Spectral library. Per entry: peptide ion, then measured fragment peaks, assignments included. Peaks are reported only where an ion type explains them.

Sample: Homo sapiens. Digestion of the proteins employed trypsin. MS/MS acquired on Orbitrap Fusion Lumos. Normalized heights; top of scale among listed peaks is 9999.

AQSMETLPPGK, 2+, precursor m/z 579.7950
172.108 ... 300 <a2>
183.077 ... 2436 <b2-NH3>
200.103 ... 4192 <b2>
204.134 ... 336 <y2>
269.124 ... 390 <b3-H2O>
287.135 ... 1193 <b3>
301.187 ... 1994 <y3>
380.229 ... 503 <y4-H2O>
398.240 ... 9999 <y4>
511.325 ... 491 <y5>
535.271 ... 342 <y10-H2O^2>
570.791 ... 699 <prec-H2O^2>
612.374 ... 702 <y6>
741.413 ... 1123 <y7>
761.350 ... 414 <b7>
872.453 ... 943 <y8>
959.488 ... 4939 <y9>
Match confidence: 99%